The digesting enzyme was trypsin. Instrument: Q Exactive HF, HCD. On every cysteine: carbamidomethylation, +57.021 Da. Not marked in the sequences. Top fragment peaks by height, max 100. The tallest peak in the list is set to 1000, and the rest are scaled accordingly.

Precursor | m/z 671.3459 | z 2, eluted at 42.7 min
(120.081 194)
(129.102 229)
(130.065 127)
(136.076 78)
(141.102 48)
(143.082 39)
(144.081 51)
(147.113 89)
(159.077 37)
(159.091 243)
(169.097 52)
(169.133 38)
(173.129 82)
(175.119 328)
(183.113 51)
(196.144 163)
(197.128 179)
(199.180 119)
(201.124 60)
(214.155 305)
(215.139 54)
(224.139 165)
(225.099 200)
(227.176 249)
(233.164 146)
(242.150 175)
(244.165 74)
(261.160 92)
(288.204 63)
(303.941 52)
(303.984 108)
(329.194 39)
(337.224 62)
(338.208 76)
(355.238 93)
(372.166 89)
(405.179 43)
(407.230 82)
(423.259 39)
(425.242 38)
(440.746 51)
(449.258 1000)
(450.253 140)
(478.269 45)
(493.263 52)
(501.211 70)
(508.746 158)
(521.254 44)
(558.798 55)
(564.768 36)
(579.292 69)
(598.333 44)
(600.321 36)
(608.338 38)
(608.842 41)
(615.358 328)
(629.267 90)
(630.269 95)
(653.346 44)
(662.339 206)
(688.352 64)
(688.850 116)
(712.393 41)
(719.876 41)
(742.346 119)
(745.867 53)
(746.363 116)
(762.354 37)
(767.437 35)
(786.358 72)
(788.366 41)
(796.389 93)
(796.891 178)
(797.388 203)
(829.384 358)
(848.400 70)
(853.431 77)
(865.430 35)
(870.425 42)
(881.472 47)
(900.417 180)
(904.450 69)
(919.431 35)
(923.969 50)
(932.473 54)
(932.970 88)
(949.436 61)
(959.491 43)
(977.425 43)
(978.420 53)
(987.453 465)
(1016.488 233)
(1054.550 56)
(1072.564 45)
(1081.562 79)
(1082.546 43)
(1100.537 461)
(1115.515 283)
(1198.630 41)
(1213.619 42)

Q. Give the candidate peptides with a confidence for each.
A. QLLSASYEFQR
Confidence: firm, 99%

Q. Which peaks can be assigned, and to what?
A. 120.081 immonium F, 136.076 immonium Y, 175.119 y1, 214.155 a2, 224.139 b2-H2O, 242.150 b2, 337.224 b3-H2O, 338.208 b3-NH3, 355.238 b3, 405.179 int(EFQ), 425.242 b4-NH3, 450.253 y3, 579.292 y4, 662.339 prec-H2O^2, 742.346 y5, 746.363 b7-NH3, 829.384 y6, 900.417 y7, 987.453 y8, 1100.537 y9, 1213.619 y10
Apparently also in the isolation window: SHFEQWGTLTDCVVMRDPNTKR (4+), giving 225.099 b2, 372.166 b3, 501.211 b4, 615.358 y5, 629.267 b5